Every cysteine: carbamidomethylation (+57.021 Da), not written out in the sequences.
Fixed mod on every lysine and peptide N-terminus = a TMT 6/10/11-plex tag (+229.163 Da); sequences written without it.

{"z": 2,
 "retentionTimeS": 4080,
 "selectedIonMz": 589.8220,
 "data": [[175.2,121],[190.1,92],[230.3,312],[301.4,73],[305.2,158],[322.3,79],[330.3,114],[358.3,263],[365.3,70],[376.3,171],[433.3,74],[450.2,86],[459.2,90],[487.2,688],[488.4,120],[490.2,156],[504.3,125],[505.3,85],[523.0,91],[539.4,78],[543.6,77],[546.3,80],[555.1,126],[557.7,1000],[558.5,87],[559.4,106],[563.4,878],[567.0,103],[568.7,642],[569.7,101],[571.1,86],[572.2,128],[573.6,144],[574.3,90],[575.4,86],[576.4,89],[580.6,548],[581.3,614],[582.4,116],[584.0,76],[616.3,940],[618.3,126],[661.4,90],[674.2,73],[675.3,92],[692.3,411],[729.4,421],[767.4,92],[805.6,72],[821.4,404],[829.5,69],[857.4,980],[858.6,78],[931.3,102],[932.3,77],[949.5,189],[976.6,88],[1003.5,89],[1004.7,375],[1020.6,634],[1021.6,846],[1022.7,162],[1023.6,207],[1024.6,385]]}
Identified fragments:
y1+: 175.2
y2-NH3+: 305.2
y2+: 322.3
a1+: 330.3
b1+: 358.3
y3-NH3+: 433.3
y3+: 450.2
a2+: 459.2
b2+: 487.2
y4-NH3+: 546.3
y4+: 563.4
p-H2O++: 581.3
b3+: 616.3
y5-NH3+: 675.3
y5+: 692.3
b4+: 729.4
y6+: 821.4
a5+: 829.5
b5+: 857.4
b5+ 13C: 858.6
Candidate: QEELQFR
Certainty: almost certain
Competing matches: n/a
Modified residues: only the fixed ones
Molecular formula: C49[13C]4H84N13[15N]O16
Theoretical neutral mass: 1177.6294 Da
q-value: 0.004
Measured neutral mass: 1177.629 Da

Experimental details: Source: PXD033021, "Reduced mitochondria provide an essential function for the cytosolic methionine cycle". Species sampled: Paratrimastix pyriformis. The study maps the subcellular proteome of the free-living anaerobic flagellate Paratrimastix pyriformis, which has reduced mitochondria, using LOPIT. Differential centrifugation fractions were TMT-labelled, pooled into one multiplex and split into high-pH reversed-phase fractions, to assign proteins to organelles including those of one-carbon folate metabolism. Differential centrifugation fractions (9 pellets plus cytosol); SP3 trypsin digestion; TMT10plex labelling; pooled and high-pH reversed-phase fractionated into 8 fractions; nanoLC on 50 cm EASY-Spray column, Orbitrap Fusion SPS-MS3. Sample conditions: material: cells; tmt channels: differential centrifugation subcellular fractions (LOPIT). The proteins underwent trypsin digestion. Mass spectrometer: Orbitrap Fusion. Fragmentation method: CID. The fragment scans are low resolution (about ±0.5 m/z).